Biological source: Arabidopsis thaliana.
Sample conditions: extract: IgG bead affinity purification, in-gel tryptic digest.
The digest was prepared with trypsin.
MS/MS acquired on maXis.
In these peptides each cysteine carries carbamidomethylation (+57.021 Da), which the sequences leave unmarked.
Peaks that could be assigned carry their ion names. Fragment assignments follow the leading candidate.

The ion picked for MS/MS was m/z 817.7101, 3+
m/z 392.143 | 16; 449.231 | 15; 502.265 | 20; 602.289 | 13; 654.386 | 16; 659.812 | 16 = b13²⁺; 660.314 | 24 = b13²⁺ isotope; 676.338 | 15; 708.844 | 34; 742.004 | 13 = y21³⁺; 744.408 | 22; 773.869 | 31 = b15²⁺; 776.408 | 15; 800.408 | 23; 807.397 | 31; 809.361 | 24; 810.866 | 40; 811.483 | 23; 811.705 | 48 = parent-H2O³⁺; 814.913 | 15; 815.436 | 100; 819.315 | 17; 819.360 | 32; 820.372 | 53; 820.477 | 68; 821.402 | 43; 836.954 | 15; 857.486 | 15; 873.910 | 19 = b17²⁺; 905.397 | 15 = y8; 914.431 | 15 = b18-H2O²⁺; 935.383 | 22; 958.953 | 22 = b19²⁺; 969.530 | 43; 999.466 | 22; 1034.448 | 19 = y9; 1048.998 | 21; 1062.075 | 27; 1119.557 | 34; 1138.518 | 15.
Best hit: NLHDALSGHTSANVEEAVAYSEH
Reliability: 0.60
Competing matches: -